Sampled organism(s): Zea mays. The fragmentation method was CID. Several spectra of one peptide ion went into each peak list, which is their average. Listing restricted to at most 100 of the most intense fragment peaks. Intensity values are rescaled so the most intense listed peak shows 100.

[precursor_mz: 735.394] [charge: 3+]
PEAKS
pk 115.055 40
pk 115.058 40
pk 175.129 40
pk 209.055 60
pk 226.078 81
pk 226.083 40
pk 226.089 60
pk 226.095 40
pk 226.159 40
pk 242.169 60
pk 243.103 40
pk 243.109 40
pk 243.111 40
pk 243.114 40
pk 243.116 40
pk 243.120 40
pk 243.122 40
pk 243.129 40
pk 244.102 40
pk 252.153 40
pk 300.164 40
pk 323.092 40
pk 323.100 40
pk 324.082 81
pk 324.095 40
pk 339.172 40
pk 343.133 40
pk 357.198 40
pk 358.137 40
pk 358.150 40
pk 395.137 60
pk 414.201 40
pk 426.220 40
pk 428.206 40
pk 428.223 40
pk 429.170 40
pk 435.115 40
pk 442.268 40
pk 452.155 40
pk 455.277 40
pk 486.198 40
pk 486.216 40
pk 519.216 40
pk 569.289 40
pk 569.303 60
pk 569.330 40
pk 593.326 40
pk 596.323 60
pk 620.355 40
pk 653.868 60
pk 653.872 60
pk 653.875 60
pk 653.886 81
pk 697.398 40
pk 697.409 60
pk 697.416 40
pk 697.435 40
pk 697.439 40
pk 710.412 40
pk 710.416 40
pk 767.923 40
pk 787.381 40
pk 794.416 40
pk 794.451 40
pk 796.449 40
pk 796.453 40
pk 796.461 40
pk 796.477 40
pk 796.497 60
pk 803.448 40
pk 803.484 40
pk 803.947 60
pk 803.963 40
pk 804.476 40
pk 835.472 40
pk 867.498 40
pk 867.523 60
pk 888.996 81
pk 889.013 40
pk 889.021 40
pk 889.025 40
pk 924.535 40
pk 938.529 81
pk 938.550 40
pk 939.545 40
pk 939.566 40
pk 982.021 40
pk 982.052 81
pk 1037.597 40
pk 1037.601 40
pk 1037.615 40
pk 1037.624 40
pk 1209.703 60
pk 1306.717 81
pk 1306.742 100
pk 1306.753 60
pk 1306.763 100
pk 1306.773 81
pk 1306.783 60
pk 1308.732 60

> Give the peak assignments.
226.083 is b2-NH3, 226.159 is y2-H2O, 243.109 is b2, 358.137 is b3, 429.170 is b4, 455.277 is y4, 486.198 is b5, 569.303 is y5, 596.323 is y12-H2O++, 653.875 is y13++, 697.398 is y6, 710.416 is y14++, 767.923 is y15++, 794.451 is y16-H2O++, 796.461 is y7, 803.448 is y16++, 803.947 is y16++ isotope, 867.498 is y8, 938.550 is y9, 939.545 is y9 isotope, 939.566 is y9 isotope, 1037.615 is y10, 1209.703 is y12, 1306.753 is y13

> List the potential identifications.
  NQDAGLADLPATVAAVKNPNPK (confidence 99%)